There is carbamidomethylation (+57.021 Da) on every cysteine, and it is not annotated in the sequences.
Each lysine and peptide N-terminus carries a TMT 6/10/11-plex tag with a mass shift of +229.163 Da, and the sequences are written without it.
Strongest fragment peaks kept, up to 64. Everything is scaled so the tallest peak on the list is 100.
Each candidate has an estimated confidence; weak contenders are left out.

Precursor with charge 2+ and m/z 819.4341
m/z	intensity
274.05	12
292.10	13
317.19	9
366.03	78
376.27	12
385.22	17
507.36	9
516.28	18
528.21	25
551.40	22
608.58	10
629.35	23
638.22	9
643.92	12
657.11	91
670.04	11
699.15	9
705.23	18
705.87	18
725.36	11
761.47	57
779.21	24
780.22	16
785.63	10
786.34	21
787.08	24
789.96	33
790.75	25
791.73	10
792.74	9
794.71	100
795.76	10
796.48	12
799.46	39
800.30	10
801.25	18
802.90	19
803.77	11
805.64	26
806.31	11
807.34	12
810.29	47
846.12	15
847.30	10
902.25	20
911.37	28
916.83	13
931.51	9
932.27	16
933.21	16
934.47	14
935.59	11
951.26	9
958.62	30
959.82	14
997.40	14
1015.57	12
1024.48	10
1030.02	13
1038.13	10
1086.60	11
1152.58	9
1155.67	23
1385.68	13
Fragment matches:
385.22	y3 +PLR
317.19	b1 +S
516.28	b3 +AQ
629.35	b4 +I
1015.57	b7 +WSL
1086.60	b8 +A
725.36	y7-H3PO4
806.31	y7-NH3
911.37	y8-H3PO4
1024.48	y9-H3PO4
1152.58	y10-H3PO4
997.40	b7-H2O
1155.67	b9-H3PO4
810.29	precursor-H2O^2+
Shortlist:
1) SAQIWSLAS[Phospho]PLR - 99%
Modified residues: phosphorylation on S9 | Formula: C68[13C]4H118N18[15N]O22P | Share of listed intensity explained: 19% | Backbone bonds with an ion: 6 of 11 | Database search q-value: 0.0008 | Protein's organism: Homo sapiens | Neutral mass: 1636.854 Da | Residues the ladder does not order: A2-Q3, W5-L7, P10-R12

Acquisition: The sample originates from Homo sapiens. Sample conditions: strain: HEK293T; material: cells; extract: phosphopeptide enrichment (Fe-NTA); fraction: 1. The enzyme used for digestion was trypsin. Recorded with CID fragmentation (instrument: Orbitrap Fusion Lumos). Low-resolution MS/MS; allow 0.5 m/z on fragment masses.